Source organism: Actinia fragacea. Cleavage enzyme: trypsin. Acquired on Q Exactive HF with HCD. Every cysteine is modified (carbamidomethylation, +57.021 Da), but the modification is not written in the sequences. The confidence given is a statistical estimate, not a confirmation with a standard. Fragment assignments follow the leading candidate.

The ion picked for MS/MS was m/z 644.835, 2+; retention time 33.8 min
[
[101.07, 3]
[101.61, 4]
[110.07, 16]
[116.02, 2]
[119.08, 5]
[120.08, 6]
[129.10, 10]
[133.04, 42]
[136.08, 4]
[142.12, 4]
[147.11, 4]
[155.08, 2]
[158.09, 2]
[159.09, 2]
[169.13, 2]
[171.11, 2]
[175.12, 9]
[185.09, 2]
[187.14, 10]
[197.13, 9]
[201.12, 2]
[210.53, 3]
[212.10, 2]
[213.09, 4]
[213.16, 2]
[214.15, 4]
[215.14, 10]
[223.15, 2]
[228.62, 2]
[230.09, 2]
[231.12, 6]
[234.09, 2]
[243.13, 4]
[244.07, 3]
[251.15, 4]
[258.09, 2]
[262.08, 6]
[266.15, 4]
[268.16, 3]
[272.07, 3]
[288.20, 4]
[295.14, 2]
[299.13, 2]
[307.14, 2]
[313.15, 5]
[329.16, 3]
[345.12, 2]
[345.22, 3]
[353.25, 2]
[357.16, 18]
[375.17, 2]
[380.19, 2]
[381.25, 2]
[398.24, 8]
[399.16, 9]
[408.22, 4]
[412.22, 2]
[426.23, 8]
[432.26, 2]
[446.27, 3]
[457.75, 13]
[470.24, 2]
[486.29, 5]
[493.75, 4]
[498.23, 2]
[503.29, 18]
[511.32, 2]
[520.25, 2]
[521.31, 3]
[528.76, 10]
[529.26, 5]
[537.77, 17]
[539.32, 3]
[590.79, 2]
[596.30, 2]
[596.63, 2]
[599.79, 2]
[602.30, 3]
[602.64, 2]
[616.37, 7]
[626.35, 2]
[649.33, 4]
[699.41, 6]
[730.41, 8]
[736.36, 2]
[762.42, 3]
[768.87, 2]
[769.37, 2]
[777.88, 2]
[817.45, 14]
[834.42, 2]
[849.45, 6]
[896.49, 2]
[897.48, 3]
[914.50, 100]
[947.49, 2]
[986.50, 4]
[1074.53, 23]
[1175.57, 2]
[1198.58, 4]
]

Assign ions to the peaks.
y(9) = 914.50, immonium C(cam) = 133.04, y(10) = 1074.53, b(3)-18 = 357.16, y(5) = 503.29, y(10)^2+ = 537.77, y(8) = 817.45, y(9)^2+ = 457.75, y(10)-18^2+ = 528.76, b(2) = 215.14, a(2) = 187.14, b(2)-18 = 197.13, y(1) = 175.12, y(7) = 730.41, y(6) = 616.37, internal-TC = 262.08, y(10)-17^2+ = 529.26, y(2) = 288.20, y(9)-17 = 897.48, y(4) = 446.27, internal-TC-18 = 244.07, y(3) = 345.22, y(11) = 1175.57, internal-PSN = 299.13, b(3) = 375.17, y(9)-18 = 896.49, internal-CP-28 = 230.09, internal-CP = 258.09, internal-PS = 185.09, internal-LG = 171.11, internal-PSNL = 412.22, internal-CPS = 345.12, internal-TC-28 = 234.09, y(1)-17 = 158.09

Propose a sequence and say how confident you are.
  LTCPSNLGTGLR	0.99

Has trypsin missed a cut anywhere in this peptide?
It has none.

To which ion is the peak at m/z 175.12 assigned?
m/z 175.12 is identified as y(1), representing the last residue (R), charge 1+.

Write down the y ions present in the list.
y1, y2, y3, y4, y5, y6, y7, y8, y9, y10 and y11.

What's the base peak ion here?
m/z 914.50, ion y(9), the last 9 residues (PSNLGTGLR), charge 1+.